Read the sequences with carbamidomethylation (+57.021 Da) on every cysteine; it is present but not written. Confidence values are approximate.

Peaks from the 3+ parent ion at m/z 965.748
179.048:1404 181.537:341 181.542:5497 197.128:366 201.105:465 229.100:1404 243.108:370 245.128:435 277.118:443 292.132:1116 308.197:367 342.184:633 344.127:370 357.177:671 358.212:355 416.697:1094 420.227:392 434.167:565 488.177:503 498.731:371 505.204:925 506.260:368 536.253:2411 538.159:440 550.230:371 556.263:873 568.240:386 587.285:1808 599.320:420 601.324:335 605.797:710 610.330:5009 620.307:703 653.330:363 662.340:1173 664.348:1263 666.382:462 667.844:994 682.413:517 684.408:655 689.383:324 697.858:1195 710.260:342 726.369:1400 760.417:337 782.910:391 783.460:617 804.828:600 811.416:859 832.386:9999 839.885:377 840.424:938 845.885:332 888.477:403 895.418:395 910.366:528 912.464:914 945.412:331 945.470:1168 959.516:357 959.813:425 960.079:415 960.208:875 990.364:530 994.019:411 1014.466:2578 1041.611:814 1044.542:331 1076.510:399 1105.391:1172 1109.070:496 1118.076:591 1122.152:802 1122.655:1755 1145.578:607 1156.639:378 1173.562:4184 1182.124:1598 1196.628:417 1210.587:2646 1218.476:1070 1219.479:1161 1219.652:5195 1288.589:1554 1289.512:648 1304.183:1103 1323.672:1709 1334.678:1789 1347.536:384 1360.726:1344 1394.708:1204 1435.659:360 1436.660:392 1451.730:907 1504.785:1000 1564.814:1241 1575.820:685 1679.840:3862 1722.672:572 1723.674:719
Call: EFYQCDFDIAGNFDPMIPDAECLK
Reliability: 99%
Could also be: n/a
Modified residues: only the fixed ones
Theoretical neutral mass: 2894.2238 Da
Matched intensity: 31%
Source protein: Histidine--tRNA ligase, cytoplasmic (HARS1, P12081)
Position in protein: 170-193
Organism: Homo sapiens
Measured neutral mass: 2894.222 Da
Ions assigned: 420.23 (y3), 620.31 (y5), 832.39 (y7), 416.70 (y7++), 945.47 (y8), 1076.51 (y9), 1173.56 (y10), 587.29 (y10++), 1288.59 (y11), 1435.66 (y12), 277.12 (b2), 568.24 (b4), 990.36 (b7), 1105.39 (b8), 1218.48 (b9), 1289.51 (b10), 1722.67 (b14), 550.23 (b4-H2O), 710.26 (b5-H2O), 960.08 (parent-NH3+++), 243.11 (AGN internal), 342.18 (PMI internal), 344.13 (DPM internal), 357.18 (DIAG internal), 434.17 (GNFD internal), 538.16 (CDFD internal), 1219.48 (b9 isotope), 1436.66 (y12 isotope), 1723.67 (b14 isotope)

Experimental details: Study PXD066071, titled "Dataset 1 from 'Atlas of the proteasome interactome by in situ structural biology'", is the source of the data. The sample was prepared from Homo sapiens. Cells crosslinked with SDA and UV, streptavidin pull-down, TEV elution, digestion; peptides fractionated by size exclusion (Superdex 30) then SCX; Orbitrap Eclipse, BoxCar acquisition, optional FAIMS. The sample: treatment: in situ SDA crosslinking with UV; fraction: SEC fraction 5. Digestion protease: trypsin. The instrument used was Orbitrap Eclipse.